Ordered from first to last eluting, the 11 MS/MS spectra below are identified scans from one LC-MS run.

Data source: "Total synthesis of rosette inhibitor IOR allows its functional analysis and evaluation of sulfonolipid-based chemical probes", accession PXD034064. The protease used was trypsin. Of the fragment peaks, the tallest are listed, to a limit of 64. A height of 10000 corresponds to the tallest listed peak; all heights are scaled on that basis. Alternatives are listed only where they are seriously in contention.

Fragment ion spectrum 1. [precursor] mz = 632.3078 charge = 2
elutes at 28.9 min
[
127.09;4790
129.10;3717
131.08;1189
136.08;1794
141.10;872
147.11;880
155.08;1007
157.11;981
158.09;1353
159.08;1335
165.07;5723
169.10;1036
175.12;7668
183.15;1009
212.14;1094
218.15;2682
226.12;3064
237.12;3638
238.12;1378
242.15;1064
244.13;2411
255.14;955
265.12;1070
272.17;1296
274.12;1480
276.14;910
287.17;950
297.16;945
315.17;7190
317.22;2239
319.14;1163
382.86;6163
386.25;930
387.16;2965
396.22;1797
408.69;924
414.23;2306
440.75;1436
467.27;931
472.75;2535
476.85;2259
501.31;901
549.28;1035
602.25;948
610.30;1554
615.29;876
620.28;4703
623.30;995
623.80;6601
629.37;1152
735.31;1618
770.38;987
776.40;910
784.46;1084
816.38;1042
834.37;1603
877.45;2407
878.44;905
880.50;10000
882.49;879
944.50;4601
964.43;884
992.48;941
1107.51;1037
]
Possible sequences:
1. RDDNTITVACR (probable)
From protein: Saccharopine dehydrogenase (PTSG_10379, F2UR51)
Peak identities: 157.11 y1-H2O | 158.09 y1-NH3 | 175.12 y1 | 274.12 internal VAC | 387.16 b3 | 408.69 b7(2+) | 549.28 y5 | 602.25 b5 | 623.30 precursor-H2O(2+) | 623.80 precursor-NH3(2+) | 816.38 b7 | 877.45 y8 | 992.48 y9 | 1107.51 y10

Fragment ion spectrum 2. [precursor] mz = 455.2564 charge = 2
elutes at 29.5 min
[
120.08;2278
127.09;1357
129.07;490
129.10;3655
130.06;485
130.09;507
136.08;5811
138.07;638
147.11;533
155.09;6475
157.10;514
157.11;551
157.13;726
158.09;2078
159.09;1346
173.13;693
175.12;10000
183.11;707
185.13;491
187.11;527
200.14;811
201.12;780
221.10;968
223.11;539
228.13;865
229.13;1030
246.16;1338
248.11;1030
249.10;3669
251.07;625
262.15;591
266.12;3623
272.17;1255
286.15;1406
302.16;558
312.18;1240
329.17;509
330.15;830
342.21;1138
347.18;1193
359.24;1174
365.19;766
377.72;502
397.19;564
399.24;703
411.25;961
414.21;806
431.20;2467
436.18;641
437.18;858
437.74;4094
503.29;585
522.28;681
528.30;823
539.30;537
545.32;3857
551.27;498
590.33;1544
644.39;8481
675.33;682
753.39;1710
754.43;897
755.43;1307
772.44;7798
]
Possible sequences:
1. HQVWLAR (confident)
Mass error: +0.2 ppm
Matched intensity: 54%
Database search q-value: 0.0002
From protein: Uncharacterized protein (PTSG_10590, F2URT2)
Peak identities: 157.11 y1-H2O | 157.13 internal LA-CO | 158.09 y1-NH3 | 159.09 imm(W) | 175.12 y1 | 185.13 internal LA | 200.14 internal QV-CO | 228.13 internal QV | 229.13 y2-NH3 | 246.16 y2 | 248.11 b2-H2O | 249.10 b2-NH3 | 266.12 b2 | 286.15 internal VW | 342.21 y3-NH3 | 347.18 b3-H2O | 359.24 y3 | 365.19 b3 | 399.24 internal VWL | 414.21 internal QVW | 528.30 y4-NH3 | 545.32 y4 | 551.27 b4 | 644.39 y5 | 755.43 y6-NH3 | 772.44 y6

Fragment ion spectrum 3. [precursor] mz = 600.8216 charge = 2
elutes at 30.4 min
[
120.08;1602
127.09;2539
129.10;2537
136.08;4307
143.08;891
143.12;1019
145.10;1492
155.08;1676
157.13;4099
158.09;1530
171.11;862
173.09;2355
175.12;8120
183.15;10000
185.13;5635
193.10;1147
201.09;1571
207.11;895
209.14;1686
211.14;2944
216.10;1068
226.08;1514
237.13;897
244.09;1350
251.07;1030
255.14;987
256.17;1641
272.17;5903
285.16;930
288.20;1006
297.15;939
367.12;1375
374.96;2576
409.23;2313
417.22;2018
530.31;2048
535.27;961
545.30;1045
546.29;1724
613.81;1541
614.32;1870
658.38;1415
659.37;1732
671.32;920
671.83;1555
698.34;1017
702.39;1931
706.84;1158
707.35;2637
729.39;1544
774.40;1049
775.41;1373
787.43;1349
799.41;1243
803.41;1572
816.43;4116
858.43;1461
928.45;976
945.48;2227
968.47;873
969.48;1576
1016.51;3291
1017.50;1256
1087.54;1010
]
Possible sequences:
1. LAAENTALNQR (confident)
Mass error: +2.3 ppm
Matched intensity: 32%
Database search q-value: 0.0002
From protein: E3 ubiquitin protein ligase (PTSG_08310, F2UJB9)
Peak identities: 157.13 a2 | 158.09 y1-NH3 | 175.12 y1 | 185.13 b2 | 256.17 b3 | 417.22 y3 | 530.31 y4 | 535.27 y10-H2O(2+) | 702.39 y6 | 799.41 y7-NH3 | 816.43 y7 | 928.45 y8-NH3 | 945.48 y8 | 1016.51 y9 | 1087.54 y10

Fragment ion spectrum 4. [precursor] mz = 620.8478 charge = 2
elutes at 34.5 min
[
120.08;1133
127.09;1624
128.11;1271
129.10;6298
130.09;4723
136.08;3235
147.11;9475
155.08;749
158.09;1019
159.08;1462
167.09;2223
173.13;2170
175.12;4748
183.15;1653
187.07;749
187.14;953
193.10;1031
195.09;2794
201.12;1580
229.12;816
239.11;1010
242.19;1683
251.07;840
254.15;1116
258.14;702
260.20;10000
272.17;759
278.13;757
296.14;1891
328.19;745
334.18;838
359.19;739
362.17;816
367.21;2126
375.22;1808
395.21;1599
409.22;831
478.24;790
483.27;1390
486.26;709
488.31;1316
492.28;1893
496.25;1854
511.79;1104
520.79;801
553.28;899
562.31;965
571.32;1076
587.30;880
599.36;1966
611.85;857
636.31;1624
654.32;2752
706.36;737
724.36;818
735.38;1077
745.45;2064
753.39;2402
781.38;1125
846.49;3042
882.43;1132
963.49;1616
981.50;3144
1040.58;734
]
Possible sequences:
1. VTGHTSAVLDIK (confident)
Mass error: -1.0 ppm
Matched intensity: 73%
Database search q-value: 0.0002
From protein: Coronin (PTSG_01270, F2TZV2)
Peak identities: 129.10 y1-H2O | 130.09 y1-NH3 | 147.11 y1 | 159.08 internal TG | 167.09 internal GH-CO | 173.13 a2 | 195.09 internal GH | 201.12 b2 | 229.12 internal LD | 239.11 internal HT | 242.19 y2-H2O | 258.14 b3 | 260.20 y2 | 278.13 internal TGH-H2O | 296.14 internal TGH | 328.19 internal VLD | 359.19 internal TSAV | 367.21 a4 | 375.22 y3 | 395.21 b4 | 478.24 b5-H2O | 483.27 y9-H2O(2+) | 488.31 y4 | 492.28 y9(2+) | 496.25 b5 | 511.79 y10-H2O(2+) | 520.79 y10(2+) | 562.31 y11-H2O(2+) | 571.32 y11(2+) | 611.85 precursor-H2O(2+) | 636.31 b7-H2O | 654.32 b7 | 735.38 b8-H2O | 745.45 y7 | 753.39 b8 | 846.49 y8 | 963.49 b10-H2O | 981.50 b10 | 1040.58 y10

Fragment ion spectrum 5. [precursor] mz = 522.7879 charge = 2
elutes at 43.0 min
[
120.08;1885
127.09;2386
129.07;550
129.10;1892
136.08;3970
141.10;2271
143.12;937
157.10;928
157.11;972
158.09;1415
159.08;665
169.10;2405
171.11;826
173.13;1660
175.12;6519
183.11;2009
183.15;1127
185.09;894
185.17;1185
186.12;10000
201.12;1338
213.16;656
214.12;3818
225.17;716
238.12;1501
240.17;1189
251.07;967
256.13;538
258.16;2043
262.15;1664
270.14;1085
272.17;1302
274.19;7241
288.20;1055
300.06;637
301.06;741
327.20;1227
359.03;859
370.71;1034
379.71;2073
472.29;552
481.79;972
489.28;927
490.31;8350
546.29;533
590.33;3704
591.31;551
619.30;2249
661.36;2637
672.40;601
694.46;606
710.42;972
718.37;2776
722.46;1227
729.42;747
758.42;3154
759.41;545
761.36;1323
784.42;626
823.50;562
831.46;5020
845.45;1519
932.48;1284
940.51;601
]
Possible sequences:
1. NVLVTEDVR (confident)
Mass error: +0.1 ppm
Matched intensity: 35%
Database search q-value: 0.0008
From protein: TK/EPH protein kinase (PTSG_13138, F2US51)
Peak identities: 157.11 y1-H2O | 158.09 y1-NH3 | 175.12 y1 | 186.12 a2 | 214.12 b2 | 274.19 y2 | 327.20 b3 | 619.30 y5 | 718.37 y6 | 831.46 y7
Looks chimeric with: LSSPATLNSR [z=2] - 201.12 b2 | 262.15 y2 | 489.28 y4 | 590.33 y5 | 661.36 y6 | 758.42 y7 | 784.42 b8 | 845.45 y8 | 932.48 y9

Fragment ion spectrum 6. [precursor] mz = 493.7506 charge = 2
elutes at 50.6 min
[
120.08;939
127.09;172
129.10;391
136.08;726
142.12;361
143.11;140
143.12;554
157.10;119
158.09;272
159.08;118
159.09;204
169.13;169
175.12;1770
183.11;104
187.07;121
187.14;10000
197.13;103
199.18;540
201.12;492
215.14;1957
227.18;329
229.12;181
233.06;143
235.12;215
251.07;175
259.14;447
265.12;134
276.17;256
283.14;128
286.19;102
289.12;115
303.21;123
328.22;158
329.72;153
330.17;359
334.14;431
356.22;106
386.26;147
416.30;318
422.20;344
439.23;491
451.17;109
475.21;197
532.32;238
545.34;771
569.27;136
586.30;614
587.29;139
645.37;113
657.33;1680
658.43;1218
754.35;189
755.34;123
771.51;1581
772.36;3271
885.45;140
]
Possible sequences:
1. TLDAFYTR (confident)
Mass error: -0.3 ppm
Matched intensity: 73%
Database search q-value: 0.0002
From protein: Vacuolar proton pump subunit B (PTSG_07986, F2UGX4)
Peak identities: 120.08 imm(F) | 136.08 imm(Y) | 158.09 y1-NH3 | 159.08 internal DA-CO | 175.12 y1 | 187.07 internal DA | 187.14 a2 | 197.13 b2-H2O | 201.12 internal LD-CO | 215.14 b2 | 229.12 internal LD | 259.14 y2-NH3 | 265.12 internal YT | 276.17 y2 | 330.17 b3 | 334.14 internal DAF | 422.20 y3-NH3 | 439.23 y3 | 569.27 y4-NH3 | 586.30 y4 | 657.33 y5 | 754.35 y6-H2O | 772.36 y6 | 885.45 y7

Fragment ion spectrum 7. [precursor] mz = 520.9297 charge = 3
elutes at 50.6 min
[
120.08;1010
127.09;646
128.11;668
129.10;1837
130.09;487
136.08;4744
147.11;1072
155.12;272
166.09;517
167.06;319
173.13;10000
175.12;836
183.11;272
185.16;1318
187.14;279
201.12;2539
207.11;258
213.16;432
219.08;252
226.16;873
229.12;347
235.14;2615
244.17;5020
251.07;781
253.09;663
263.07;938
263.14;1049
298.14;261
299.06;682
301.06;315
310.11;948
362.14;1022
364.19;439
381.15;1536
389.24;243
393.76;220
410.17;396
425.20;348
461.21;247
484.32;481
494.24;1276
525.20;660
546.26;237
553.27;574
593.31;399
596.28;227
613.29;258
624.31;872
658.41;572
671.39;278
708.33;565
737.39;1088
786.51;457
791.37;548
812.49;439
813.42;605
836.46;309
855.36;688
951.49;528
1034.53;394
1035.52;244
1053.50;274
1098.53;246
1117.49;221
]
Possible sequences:
1. TVYVM(ox)DVLAGHDPK (confident)
Mass error: +1.2 ppm
Matched intensity: 73%
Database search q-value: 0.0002
From protein: phosphoenolpyruvate carboxykinase (ATP) (PTSG_03233, F2U4L5)
Peak identities: 129.10 y1-H2O | 130.09 y1-NH3 | 136.08 imm(Y) | 147.11 y1 | 173.13 a2 | 183.11 b2-H2O | 185.16 internal VL-CO | 201.12 b2 | 213.16 internal VL | 226.16 y2-H2O | 235.14 internal VY-CO | 244.17 y2 | 253.09 internal HD | 263.07 internal M(ox)D | 263.14 internal VY | 310.11 internal GHD | 362.14 internal VM(ox)D | 364.19 b3 | 381.15 internal AGHD | 410.17 internal YVM(ox) | 461.21 internal VM(ox)DV | 525.20 internal YVM(ox)D | 553.27 y5 | 624.31 y6 | 737.39 y7 | 836.46 y8 | 951.49 y9 | 1034.53 y10-CH4SO | 1098.53 y10

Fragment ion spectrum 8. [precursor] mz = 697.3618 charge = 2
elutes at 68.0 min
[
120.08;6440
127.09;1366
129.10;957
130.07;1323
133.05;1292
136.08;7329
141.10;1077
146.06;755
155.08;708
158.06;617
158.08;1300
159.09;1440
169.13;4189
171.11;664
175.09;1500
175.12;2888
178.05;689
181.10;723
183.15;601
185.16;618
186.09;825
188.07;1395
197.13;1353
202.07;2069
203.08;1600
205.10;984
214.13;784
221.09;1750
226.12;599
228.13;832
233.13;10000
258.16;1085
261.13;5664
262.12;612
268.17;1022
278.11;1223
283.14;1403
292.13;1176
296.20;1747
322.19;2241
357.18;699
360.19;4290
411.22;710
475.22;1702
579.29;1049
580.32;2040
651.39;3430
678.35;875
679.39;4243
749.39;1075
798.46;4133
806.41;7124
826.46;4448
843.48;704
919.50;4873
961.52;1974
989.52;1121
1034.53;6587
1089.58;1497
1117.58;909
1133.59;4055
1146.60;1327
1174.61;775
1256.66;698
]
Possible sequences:
1. M(ox)LVDIGAVQEFR (confident)
Mass error: +1.4 ppm
Matched intensity: 48%
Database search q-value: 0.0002
From protein: Phosphodiesterase (PTSG_02911, F2U3P6)
Peak identities: 120.08 imm(F) | 171.11 internal IG | 175.12 y1 | 197.13 b2-CH4SO | 228.13 internal VQ | 233.13 a2 | 261.13 b2 | 296.20 b3-CH4SO | 322.19 y2 | 357.18 internal VQE | 360.19 b3 | 411.22 b4-CH4SO | 475.22 b4 | 579.29 y4 | 678.35 y5 | 749.39 y6 | 806.41 y7 | 919.50 y8 | 1034.53 y9 | 1133.59 y10

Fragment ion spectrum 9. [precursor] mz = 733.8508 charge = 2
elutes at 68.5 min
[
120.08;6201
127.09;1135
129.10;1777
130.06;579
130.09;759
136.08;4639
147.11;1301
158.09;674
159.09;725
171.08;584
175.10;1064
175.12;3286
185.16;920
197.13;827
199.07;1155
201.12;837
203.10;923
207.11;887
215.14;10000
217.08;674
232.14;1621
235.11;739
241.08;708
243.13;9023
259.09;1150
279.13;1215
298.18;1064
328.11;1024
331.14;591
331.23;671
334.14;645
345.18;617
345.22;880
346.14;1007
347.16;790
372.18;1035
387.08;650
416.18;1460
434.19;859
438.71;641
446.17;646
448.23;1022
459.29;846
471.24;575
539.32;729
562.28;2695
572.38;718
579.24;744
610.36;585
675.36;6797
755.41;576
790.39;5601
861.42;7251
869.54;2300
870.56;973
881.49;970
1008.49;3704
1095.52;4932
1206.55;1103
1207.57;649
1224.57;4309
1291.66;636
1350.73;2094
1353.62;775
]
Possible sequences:
1. LEESFADLNCIGR (probable)
From protein: fructose-bisphosphate aldolase (PTSG_03195, F2U4H7)
Peak identities: 120.08 imm(F) | 158.09 y1-NH3 | 175.12 y1 | 199.07 internal ES-H2O | 207.11 internal SF-CO | 215.14 a2 | 217.08 internal ES | 232.14 y2 | 235.11 internal SF | 241.08 internal EE-H2O | 243.13 b2 | 259.09 internal EE | 331.14 internal LNC | 334.14 internal FAD | 345.22 y3 | 372.18 b3 | 446.17 internal DLNC | 448.23 y4 | 562.28 y5 | 675.36 y6 | 790.39 y7 | 861.42 y8 | 1008.49 y9 | 1095.52 y10 | 1206.55 y11-H2O | 1224.57 y11 | 1353.62 y12

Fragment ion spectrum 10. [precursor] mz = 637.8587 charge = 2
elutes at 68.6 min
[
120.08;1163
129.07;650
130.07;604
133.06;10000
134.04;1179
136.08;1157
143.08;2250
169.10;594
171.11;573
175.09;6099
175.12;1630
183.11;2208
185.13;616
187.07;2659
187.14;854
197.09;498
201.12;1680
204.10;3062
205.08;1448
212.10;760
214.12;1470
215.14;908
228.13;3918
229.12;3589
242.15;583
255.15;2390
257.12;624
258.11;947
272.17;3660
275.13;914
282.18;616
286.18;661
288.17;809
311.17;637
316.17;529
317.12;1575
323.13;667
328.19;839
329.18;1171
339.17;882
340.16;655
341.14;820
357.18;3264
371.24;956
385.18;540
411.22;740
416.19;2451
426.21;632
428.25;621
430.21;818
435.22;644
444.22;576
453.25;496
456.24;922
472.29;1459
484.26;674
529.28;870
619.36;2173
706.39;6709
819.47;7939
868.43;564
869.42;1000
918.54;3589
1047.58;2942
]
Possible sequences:
1. GAVEVISFTVPR (confident)
Mass error: -0.1 ppm
Matched intensity: 50%
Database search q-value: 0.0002
From protein: Coronin (PTSG_01270, F2TZV2)
Peak identities: 120.08 imm(F) | 129.07 b2 | 171.11 internal AV | 175.12 y1 | 183.11 internal IS-H2O | 201.12 internal IS | 228.13 b3 | 229.12 internal VE | 255.15 y2-NH3 | 272.17 y2 | 328.19 internal VEV | 329.18 a4 | 339.17 b4-H2O | 357.18 b4 | 371.24 y3 | 428.25 a5 | 456.24 b5 | 472.29 y4 | 619.36 y5 | 706.39 y6 | 819.47 y7 | 918.54 y8 | 1047.58 y9

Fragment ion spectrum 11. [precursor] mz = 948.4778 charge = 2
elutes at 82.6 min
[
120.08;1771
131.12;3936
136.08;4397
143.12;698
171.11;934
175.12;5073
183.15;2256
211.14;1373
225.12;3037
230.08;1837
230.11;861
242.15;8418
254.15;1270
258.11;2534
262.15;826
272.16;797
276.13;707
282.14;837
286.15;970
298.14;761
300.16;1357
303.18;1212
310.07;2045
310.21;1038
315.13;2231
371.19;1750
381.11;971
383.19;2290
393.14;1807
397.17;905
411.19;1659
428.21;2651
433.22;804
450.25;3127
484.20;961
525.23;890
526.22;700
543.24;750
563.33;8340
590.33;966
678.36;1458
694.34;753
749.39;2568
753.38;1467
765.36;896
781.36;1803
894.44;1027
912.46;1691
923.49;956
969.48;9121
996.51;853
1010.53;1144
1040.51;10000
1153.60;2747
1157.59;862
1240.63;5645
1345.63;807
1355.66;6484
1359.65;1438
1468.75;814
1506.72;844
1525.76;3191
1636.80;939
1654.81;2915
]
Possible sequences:
1. IQEGIDSLAGYADIFQR (confident)
Mass error: -0.8 ppm
Matched intensity: 74%
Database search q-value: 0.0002
From protein: Propionyl-CoA carboxylase beta chain, mitochondrial (PTSG_01235, F2U173)
Peak identities: 120.08 imm(F) | 136.08 imm(Y) | 143.12 internal GI-CO | 171.11 internal GI | 175.12 y1 | 225.12 b2-NH3 | 230.11 internal QE-CO | 242.15 b2 | 254.15 internal SLA-H2O | 258.11 internal QE | 272.16 internal SLA | 276.13 internal FQ | 282.14 internal EGI-H2O | 286.15 y2-NH3 | 300.16 internal EGI | 303.18 y2 | 315.13 internal QEG | 371.19 b3 | 411.19 b4-NH3 | 428.21 b4 | 433.22 y3-NH3 | 450.25 y3 | 563.33 y4 | 678.36 y5 | 749.39 y6 | 894.44 y7-H2O | 912.46 y7 | 969.48 y8 | 1040.51 y9 | 1153.60 y10 | 1240.63 y11 | 1355.66 y12 | 1468.75 y13 | 1525.76 y14 | 1636.80 y15-H2O | 1654.81 y15